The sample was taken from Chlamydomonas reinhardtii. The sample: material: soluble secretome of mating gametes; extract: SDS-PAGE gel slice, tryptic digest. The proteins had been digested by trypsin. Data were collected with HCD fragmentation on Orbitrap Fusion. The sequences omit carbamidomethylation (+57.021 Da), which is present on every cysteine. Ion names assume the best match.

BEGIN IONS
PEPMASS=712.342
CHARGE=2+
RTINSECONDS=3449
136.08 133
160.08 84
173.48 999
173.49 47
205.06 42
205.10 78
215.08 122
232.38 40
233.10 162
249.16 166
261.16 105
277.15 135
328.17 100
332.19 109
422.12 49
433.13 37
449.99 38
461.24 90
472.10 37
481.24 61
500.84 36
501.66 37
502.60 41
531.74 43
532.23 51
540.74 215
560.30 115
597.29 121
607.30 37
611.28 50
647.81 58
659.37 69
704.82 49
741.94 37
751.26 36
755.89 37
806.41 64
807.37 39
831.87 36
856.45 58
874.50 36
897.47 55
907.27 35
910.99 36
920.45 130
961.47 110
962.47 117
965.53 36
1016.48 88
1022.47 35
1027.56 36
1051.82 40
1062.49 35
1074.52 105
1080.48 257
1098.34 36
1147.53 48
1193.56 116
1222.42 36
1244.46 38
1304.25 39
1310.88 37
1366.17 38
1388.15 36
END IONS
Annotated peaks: a2 at 249.16; b2 at 277.15; Imm-Y at 136.08; y8 isotope at 962.47; y8 at 961.47; y8(2+) at 481.24; y8-CH4SO at 897.47; y10 at 1147.53
Putative peptide: YLADPAM[Oxidation]EEQLK (confidence 0.60)